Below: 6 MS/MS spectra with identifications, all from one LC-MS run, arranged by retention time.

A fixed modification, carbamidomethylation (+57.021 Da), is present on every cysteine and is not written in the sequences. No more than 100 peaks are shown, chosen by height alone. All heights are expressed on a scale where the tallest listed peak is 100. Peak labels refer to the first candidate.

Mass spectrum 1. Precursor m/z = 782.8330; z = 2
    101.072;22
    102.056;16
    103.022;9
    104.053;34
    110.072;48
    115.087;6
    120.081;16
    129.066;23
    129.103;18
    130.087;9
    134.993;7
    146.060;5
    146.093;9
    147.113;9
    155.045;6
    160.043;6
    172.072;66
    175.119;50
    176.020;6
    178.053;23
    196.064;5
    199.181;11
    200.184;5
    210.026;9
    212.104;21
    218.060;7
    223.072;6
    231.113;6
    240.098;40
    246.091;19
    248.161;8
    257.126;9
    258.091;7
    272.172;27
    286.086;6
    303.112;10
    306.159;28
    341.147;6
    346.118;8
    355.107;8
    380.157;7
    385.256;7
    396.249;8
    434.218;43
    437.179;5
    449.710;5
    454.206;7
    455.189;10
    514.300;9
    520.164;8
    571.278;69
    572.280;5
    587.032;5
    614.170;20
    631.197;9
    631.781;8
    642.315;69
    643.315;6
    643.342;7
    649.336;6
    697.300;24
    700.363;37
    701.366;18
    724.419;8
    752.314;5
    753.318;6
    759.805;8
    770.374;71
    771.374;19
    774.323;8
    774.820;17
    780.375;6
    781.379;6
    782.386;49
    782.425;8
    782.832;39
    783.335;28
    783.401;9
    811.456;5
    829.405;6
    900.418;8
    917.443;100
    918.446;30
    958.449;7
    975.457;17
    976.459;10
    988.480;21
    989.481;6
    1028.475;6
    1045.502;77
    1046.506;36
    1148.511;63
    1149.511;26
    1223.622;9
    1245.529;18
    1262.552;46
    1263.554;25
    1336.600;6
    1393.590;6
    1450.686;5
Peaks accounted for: 175.12 y1, 306.16 y2, 434.22 y3, 571.28 y4, 642.32 y5, 770.37 y6, 917.44 y7, 988.48 y8, 1045.50 y9, 246.09 b2, 520.16 b4, 900.42 y7-NH3, 1028.48 y9-NH3, 631.20 b6-NH3, 774.32 prec-NH3^2+, 782.83 prec^2+, 129.07 int(GA), 218.06 int(CG), 101.07 Imm-Q, 104.05 Imm-M, 110.07 Imm-H, 120.08 Imm-F, 572.28 y4 isotope, 643.32 y5 isotope, 771.37 y6 isotope, 783.34 prec^2+ isotope, 918.45 y7 isotope, 989.48 y8 isotope, 1046.51 y9 isotope
Interpretation: NMNCGAFQAHQMR
Confidence: 99%
Share of listed intensity explained: 49%
Protein: E3 ubiquitin-protein ligase TRIM33 (TRIM33, Q9UPN9)

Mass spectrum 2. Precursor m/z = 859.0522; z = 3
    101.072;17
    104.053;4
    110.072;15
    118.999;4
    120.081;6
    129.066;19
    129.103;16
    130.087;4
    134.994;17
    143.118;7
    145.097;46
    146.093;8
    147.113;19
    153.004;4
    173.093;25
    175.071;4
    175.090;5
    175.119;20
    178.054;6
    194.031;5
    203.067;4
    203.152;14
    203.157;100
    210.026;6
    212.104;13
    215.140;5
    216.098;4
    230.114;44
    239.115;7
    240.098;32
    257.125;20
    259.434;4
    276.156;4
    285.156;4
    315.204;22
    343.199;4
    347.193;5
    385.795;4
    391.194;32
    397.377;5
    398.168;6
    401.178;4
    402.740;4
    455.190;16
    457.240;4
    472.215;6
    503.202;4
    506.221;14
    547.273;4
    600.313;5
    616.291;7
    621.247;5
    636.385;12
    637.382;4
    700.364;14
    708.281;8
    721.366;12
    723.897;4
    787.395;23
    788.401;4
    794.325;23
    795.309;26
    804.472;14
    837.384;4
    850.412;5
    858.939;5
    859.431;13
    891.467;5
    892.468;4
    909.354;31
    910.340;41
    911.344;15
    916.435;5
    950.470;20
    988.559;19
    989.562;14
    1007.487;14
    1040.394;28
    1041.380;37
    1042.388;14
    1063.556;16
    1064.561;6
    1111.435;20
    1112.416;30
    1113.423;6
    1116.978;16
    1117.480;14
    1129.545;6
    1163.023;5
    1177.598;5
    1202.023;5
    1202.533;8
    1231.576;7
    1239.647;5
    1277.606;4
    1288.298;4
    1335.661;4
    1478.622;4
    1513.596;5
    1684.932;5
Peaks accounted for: 175.12 y1, 391.19 y3, 506.22 y4, 621.25 y5, 708.28 y6, 795.31 y7, 910.34 y8, 1041.38 y9, 1112.42 y10, 1116.98 y21^2+, 1202.02 y23^2+, 173.09 b2, 230.11 b3, 343.20 b4, 457.24 b5, 837.38 b9, 950.47 b10, 1063.56 b11, 1177.60 b12, 1335.66 b14, 212.10 b3-H2O, 145.10 a2, 315.20 a4, 257.13 int(GQA), 285.16 int(GIN), 401.18 int(NTGQ), 101.07 Imm-Q, 104.05 Imm-M, 110.07 Imm-H, 911.34 y8 isotope, 1042.39 y9 isotope, 1064.56 b11 isotope, 1113.42 y10 isotope, 1117.48 y21^2+ isotope, 1202.53 y23^2+ isotope
Interpretation: TAGINADGHLINTGQAMDSSDN[Deamidated]SER
Confidence: 99%
Share of listed intensity explained: 46%
Protein: Transcription factor Sp3 (SP3, Q02447)

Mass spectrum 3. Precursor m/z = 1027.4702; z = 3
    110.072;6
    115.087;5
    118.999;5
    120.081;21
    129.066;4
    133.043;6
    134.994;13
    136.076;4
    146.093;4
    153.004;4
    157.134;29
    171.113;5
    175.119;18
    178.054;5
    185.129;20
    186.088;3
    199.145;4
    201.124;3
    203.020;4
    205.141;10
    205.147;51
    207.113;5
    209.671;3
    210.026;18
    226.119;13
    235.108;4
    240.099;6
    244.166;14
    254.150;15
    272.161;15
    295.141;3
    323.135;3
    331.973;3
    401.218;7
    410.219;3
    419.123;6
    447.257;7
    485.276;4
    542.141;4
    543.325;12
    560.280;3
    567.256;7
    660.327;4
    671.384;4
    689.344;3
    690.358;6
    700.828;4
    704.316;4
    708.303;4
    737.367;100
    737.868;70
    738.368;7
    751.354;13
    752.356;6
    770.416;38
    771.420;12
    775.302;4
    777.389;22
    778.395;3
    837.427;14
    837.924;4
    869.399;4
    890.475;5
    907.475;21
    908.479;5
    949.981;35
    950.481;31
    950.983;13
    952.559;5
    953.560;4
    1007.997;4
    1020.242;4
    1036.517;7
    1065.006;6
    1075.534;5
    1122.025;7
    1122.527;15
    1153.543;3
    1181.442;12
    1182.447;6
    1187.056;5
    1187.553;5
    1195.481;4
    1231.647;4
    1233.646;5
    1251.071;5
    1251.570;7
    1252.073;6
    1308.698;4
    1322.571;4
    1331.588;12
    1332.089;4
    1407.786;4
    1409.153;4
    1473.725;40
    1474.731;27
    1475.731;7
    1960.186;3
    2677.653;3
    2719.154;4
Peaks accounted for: 175.12 y1, 560.28 y4, 770.42 y6, 907.48 y7, 1036.52 y8, 660.33 y10^2+, 1473.73 y12, 737.37 y12^2+, 837.43 y14^2+, 949.98 y16^2+, 1065.01 y18^2+, 1122.03 y19^2+, 1251.07 y21^2+, 185.13 b2, 272.16 b3, 708.30 b6, 1181.44 b10, 1322.57 y22-NH3^2+, 254.15 b3-H2O, 401.22 b4-H2O, 157.13 a2, 244.17 a3, 201.12 int(LS), 207.11 int(SF-CO), 226.12 int(PQ), 235.11 int(SF), 419.12 int(CEE), 567.26 int(PGPWE), 704.32 int(PGPWEH), 110.07 Imm-H, 120.08 Imm-F, 133.04 Imm-C(cam), 737.87 y12^2+ isotope, 738.37 y12^2+ 2nd isotope, 771.42 y6 isotope, 837.92 y14^2+ isotope, 908.48 y7 isotope, 950.48 y16^2+ isotope, 950.98 y16^2+ 2nd isotope, 1122.53 y19^2+ isotope, 1182.45 b10 isotope, 1251.57 y21^2+ isotope, 1252.07 y21^2+ 2nd isotope, 1474.73 y12 isotope, 1475.73 y12 2nd isotope
Interpretation: ALSFCEENDDPQSLPGPWEHPIQQER with an M+1 precursor
Confidence: 90%
Share of listed intensity explained: 67%
Protein: Bromodomain-containing protein 8 (BRD8, Q9H0E9)

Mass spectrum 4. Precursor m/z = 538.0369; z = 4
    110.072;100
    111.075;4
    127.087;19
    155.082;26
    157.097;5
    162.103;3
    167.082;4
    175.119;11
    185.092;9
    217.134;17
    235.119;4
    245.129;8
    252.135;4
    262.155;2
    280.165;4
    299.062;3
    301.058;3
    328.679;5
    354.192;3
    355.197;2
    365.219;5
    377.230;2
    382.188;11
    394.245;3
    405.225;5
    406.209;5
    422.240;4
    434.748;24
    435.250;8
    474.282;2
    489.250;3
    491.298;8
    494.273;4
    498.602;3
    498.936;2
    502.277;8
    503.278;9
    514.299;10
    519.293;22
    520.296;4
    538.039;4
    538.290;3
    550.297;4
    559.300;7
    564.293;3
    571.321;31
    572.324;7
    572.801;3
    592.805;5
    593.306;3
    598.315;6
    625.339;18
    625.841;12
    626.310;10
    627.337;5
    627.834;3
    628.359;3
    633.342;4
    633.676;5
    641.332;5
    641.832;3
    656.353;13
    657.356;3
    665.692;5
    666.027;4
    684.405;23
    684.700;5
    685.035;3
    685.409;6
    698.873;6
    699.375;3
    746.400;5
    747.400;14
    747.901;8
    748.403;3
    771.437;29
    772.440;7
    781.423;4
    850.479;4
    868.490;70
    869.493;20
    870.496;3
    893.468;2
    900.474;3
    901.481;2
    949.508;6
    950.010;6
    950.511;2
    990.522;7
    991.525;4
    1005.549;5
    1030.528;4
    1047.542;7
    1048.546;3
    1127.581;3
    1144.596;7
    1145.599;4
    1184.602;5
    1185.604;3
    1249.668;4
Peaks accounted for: 175.12 y1, 514.30 y4, 571.32 y5, 684.41 y6, 771.44 y7, 868.49 y8, 434.75 y8^2+, 1005.55 y9, 503.28 y9^2+, 1249.67 y11, 625.34 y11^2+, 698.87 y12^2+, 747.40 y13^2+, 498.60 y13^3+, 949.51 y17^2+, 633.34 y17^3+, 665.69 y18^3+, 684.70 y19^3+, 155.08 b2, 252.14 b3, 406.21 b5, 519.29 b6, 656.35 b7, 328.68 b7^2+, 900.47 b9, 1144.60 b11, 572.80 b11^2+, 641.33 b12^2+, 489.25 b14^3+, 850.48 y8-H2O, 494.27 y9-H2O^2+, 127.09 a2, 491.30 a6, 628.36 a7, 538.04 prec^4+, 157.10 int(PS-CO), 167.08 int(PS-H2O), 185.09 int(PS), 217.13 int(PF-CO), 235.12 int(HP), 245.13 int(PF), 355.20 int(PSLG), 365.22 int(PPGL), 382.19 int(HPF), 405.23 int(PGLH), 502.28 int(PPGLH), 626.31 int(PFPFH), 110.07 Imm-H, 111.08 Imm-H isotope, 435.25 y8^2+ isotope, 498.94 y13^3+ isotope, 520.30 b6 isotope, 538.29 prec^4+ isotope, 572.32 y5 isotope, 625.84 y11^2+ isotope, 633.68 y17^3+ isotope, 641.83 b12^2+ isotope, 657.36 b7 isotope, 666.03 y18^3+ isotope, 685.04 y19^3+ isotope, 685.41 y6 isotope, 699.38 y12^2+ isotope, 747.90 y13^2+ isotope, 748.40 y13^2+ 2nd isotope, 772.44 y7 isotope, 869.49 y8 isotope, 870.50 y8 2nd isotope, 901.48 b9 isotope, 950.01 y17^2+ isotope, 950.51 y17^2+ 2nd isotope, 1145.60 b11 isotope
Interpretation: PGPPGLHPFPFHPSLGPLER
Confidence: 90%
Share of listed intensity explained: 87%
Protein: Atrophin-1 (ATN1, P54259)

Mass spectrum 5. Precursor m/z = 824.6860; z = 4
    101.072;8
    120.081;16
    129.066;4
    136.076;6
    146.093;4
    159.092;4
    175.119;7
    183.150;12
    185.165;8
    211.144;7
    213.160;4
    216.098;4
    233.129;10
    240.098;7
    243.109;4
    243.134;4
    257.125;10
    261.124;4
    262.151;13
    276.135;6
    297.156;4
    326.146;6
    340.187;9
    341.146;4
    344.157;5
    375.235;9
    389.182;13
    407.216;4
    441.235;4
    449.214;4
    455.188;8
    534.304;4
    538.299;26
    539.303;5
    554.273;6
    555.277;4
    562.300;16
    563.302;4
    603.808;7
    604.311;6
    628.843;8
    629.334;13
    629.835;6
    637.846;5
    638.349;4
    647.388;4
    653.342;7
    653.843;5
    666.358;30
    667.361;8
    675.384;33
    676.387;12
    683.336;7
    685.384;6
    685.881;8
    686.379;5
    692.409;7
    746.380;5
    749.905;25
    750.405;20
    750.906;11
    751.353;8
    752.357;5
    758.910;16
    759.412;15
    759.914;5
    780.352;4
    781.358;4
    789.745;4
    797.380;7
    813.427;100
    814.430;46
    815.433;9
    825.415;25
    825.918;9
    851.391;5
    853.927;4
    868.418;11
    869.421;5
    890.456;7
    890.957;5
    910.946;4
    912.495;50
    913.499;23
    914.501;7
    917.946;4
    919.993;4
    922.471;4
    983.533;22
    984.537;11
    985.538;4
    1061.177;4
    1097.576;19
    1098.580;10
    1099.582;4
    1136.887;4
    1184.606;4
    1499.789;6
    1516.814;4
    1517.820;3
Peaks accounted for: 175.12 y1, 262.15 y2, 375.24 y3, 538.30 y4, 666.36 y5, 813.43 y6, 407.22 y6^2+, 912.50 y7, 983.53 y8, 1097.58 y9, 890.46 y15^2+, 919.99 b15-NH3^2+, 183.15 int(PI-CO), 211.14 int(PI), 216.10 int(TN), 243.11 int(NQ), 243.13 int(LE), 276.14 int(FQ), 326.15 int(TNQ-H2O), 340.19 int(LEP), 344.16 int(TNQ), 441.24 int(PIET), 449.21 int(REY), 555.28 int(PIETN), 562.30 int(REYI), 683.34 int(PIETNQ), 101.07 Imm-Q, 120.08 Imm-F, 136.08 Imm-Y, 539.30 y4 isotope, 563.30 int(REYI) isotope, 667.36 y5 isotope, 814.43 y6 isotope, 815.43 y6 2nd isotope, 890.96 y15^2+ isotope, 913.50 y7 isotope, 914.50 y7 2nd isotope, 984.54 y8 isotope, 985.54 y8 2nd isotope, 1098.58 y9 isotope, 1099.58 y9 2nd isotope
Interpretation: [Acetyl]-SVDKREYIIKLEPIETNQNAVFQYISR
Confidence: 99%
Share of listed intensity explained: 55%
Protein: Zinc finger protein 800 (ZNF800, Q2TB10)

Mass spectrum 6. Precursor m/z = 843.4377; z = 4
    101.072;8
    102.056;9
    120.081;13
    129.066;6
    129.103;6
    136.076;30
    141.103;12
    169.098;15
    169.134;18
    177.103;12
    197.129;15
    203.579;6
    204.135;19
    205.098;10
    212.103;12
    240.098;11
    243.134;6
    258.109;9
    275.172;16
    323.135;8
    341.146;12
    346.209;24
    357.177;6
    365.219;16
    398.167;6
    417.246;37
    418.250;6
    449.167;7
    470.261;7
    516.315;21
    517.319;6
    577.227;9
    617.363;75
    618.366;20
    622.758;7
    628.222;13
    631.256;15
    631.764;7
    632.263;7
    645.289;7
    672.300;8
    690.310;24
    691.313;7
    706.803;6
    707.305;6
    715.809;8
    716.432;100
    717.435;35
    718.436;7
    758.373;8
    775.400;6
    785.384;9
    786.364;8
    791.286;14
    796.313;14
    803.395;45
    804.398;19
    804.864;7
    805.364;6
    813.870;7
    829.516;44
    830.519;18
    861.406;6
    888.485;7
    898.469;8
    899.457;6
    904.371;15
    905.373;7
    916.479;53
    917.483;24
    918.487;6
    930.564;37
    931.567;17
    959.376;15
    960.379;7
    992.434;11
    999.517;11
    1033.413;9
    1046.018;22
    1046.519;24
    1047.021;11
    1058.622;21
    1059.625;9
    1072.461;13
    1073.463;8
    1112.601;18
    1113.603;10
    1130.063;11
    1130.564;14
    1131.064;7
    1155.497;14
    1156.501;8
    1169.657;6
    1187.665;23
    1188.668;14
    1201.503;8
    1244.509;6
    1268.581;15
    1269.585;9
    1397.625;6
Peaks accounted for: 204.14 y2, 275.17 y3, 346.21 y4, 417.25 y5, 516.32 y6, 617.36 y7, 716.43 y8, 829.52 y9, 930.56 y10, 1058.62 y11, 1187.67 y12, 1046.02 y21^2+, 1130.06 y23^2+, 205.10 b2, 449.17 b4, 577.23 b5, 690.31 b6, 803.40 b7, 916.48 b8, 1112.60 b10, 129.10 y1-H2O, 1169.66 y12-H2O, 672.30 b6-H2O, 785.38 b7-H2O, 786.36 b7-NH3, 898.47 b8-H2O, 899.46 b8-NH3, 177.10 a2, 775.40 a7, 888.49 a8, 129.07 int(AG), 141.10 int(PA-CO), 169.10 int(PA), 169.13 int(PV-CO), 197.13 int(PV), 240.10 int(EQ-H2O), 243.13 int(IE), 258.11 int(EQ), 357.18 int(DQI), 365.22 int(PVPA), 398.17 int(PAGGD), 470.26 int(DQIL), 101.07 Imm-Q, 102.06 Imm-E, 120.08 Imm-F, 136.08 Imm-Y, 418.25 y5 isotope, 517.32 y6 isotope, 618.37 y7 isotope, 691.31 b6 isotope, 717.44 y8 isotope, 718.44 y8 2nd isotope, 804.40 b7 isotope, 830.52 y9 isotope, 917.48 b8 isotope, 918.49 b8 2nd isotope, 931.57 y10 isotope, 1046.52 y21^2+ isotope, 1047.02 y21^2+ 2nd isotope, 1059.63 y11 isotope, 1113.60 b10 isotope, 1130.56 y23^2+ isotope, 1131.06 y23^2+ 2nd isotope, 1188.67 y12 isotope
Interpretation: GFEDQILIPVPAPAGGDDDYIEQTLVTVAAAGK
Confidence: 99%
Share of listed intensity explained: 77%
Protein: Transcriptional repressor protein YY1 (YY1, P25490)

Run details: Taxonomy: Homo sapiens. The sample: strain: U2OS; material: cells; method: Q Exactive HF. The peptide ions were fragmented by HCD.